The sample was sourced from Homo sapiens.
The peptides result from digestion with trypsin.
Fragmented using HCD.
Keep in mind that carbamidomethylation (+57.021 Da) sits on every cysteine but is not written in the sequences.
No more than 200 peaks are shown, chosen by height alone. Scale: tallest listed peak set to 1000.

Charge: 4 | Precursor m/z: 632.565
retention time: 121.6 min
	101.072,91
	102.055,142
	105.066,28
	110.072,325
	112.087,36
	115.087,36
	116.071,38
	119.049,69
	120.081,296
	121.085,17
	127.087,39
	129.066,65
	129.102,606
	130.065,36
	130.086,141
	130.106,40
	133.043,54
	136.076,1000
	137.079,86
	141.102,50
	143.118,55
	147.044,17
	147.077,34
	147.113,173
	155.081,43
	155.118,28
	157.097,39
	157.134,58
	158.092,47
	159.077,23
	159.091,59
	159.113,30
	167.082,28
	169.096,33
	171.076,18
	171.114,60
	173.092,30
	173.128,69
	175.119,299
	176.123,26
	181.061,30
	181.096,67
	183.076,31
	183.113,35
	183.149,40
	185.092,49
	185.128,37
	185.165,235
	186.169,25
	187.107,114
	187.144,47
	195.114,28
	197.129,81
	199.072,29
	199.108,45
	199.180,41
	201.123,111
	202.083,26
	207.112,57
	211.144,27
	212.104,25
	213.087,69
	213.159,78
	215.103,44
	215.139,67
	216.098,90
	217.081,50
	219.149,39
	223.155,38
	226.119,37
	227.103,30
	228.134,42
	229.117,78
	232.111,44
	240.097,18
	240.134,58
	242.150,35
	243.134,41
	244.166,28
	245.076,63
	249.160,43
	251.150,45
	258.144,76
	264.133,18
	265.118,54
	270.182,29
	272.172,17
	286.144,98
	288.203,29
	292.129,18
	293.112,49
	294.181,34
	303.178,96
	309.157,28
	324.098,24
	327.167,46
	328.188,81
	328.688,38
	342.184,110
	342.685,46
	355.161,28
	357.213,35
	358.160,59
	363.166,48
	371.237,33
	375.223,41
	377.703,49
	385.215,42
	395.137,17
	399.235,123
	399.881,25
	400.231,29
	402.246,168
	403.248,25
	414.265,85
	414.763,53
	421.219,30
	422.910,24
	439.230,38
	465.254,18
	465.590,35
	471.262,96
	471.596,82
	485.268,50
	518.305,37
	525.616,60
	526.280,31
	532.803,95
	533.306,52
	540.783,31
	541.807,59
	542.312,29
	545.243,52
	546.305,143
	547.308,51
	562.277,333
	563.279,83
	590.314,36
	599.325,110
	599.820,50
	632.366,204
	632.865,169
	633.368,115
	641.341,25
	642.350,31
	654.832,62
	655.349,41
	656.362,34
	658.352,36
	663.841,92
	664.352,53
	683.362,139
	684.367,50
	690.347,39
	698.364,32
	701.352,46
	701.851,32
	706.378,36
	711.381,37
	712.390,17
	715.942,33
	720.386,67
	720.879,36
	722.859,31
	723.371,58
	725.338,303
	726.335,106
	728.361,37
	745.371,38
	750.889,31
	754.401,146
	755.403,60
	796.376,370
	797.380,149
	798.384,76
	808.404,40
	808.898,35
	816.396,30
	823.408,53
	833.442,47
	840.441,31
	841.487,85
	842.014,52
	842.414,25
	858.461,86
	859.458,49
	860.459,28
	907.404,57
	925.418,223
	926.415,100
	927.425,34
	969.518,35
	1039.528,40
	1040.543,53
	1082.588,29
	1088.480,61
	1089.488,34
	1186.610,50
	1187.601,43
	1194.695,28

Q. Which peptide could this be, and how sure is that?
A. RLEFHASKIDELYEAYCVQR
How sure: very strong
Lower-ranked matches: none close

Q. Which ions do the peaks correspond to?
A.
101.072: imm Q
102.055: imm E
110.072: imm H
112.087: imm R-NH3
120.081: imm F
121.085: imm F isotope
127.087: b2-NH3++
133.043: imm C(cam)
136.076: imm Y
137.079: imm Y isotope
158.092: y1-NH3
159.077: AS internal
175.119: y1
176.123: y1 isotope
201.123: ID-CO internal
215.139: LE-CO internal
217.081: DE-CO internal
228.134: VQ internal
229.117: ID internal
243.134: LE internal
245.076: DE internal
265.118: YE-CO internal
293.112: YE internal
303.178: y2
342.184: b5++
342.685: b5++ isotope
357.213: KID internal
358.160: IDE internal
371.237: a3
377.703: b6++
385.215: y3-NH3
395.137: AYC internal
399.235: b3
399.881: b10+++
402.246: y3
403.248: y3 isotope
421.219: b7++
485.268: b8++
518.305: a4
532.803: b9-H2O++
533.306: b9-H2O++ isotope
541.807: b9++
542.312: b9++ isotope
546.305: b4
547.308: b4 isotope
562.277: y4
563.279: y4 isotope
590.314: b10-H2O++
599.325: b10++
654.832: b11-H2O++
663.841: b11++
683.362: b5
684.367: b5 isotope
711.381: b12-H2O++
720.386: b12++
725.338: y5
726.335: y5 isotope
754.401: b6
755.403: b6 isotope
796.376: y6
797.380: y6 isotope
798.384: y6 2nd isotope
907.404: y7-H2O
925.418: y7
926.415: y7 isotope
927.425: y7 2nd isotope
969.518: b8
1088.480: y8
1089.488: y8 isotope

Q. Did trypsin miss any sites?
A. The sequence shows 2: after R1 and K8.

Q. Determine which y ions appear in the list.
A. y1, y2, y3, y4, y5, y6, y7 and y8.

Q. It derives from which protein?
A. Rho family-interacting cell polarization regulator 1 (RIPOR1, Q6ZS17), residues 135 to 154.